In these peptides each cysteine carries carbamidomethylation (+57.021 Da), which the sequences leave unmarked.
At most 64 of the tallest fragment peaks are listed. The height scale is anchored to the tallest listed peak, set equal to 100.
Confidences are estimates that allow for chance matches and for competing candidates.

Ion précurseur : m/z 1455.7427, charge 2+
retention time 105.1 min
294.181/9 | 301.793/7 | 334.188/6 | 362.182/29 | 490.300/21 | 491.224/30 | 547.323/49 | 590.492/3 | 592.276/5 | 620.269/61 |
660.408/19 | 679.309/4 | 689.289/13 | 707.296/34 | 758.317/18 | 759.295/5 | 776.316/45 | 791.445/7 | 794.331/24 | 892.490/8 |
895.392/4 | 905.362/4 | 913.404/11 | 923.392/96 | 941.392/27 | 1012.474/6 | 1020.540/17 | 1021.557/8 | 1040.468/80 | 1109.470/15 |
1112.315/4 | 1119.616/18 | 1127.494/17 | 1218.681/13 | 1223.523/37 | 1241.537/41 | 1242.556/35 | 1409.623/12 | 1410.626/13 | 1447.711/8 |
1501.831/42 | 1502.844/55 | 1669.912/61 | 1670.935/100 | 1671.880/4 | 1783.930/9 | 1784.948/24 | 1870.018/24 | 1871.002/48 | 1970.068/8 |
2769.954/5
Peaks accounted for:
ion	m/z
y2	294.181
a3	334.188
b3	362.182
y4	490.300
b4	491.224
y5	547.323
b5	620.269
y6	660.408
b6-H2O	689.289
b6	707.296
b7-H2O	776.316
y7	791.445
b7	794.331
y8	892.490
a8	913.404
b8-H2O	923.392
b8	941.392
a9	1012.474
y9	1020.540
b9	1040.468
b10-H2O	1109.470
y10	1119.616
b10	1127.494
y11	1218.681
b11-H2O	1223.523
b11	1241.537
b13	1409.623
b13 iso1	1410.626
y14	1501.831
y14 iso1	1502.844
y16	1669.912
y18	1871.002
y19	1970.068
Shortlist:
1. [Gln->pyro-Glu]-QLHEESSFVSNPAPSVVVQTMLGPVFK - 0.99
Mods: cyclisation to pyroglutamate on the N-terminus
Calculated mass: 2909.4633 Da
Error: +2.6 ppm
Explained intensity: 78%
Bond coverage: 19 of 26
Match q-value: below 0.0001
From protein: Translation elongation factor IF5A C-terminal domain-containing protein (SMACR_01601, A0A8S8ZZ67)
Residues: 78-104

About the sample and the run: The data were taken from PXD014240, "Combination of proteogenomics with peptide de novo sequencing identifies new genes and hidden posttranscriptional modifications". Derived from Sordaria macrospora. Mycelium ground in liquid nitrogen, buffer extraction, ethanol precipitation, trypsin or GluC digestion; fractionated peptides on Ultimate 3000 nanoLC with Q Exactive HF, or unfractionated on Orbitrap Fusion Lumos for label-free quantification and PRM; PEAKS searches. Experimental condition: strain: R19027 (wild type); genotype: wild type; genome: PRJNA391581; material: mycelium; time: 7 days; medium: BMM liquid medium; method: trypsin digestion, pH 8. Digest: trypsin.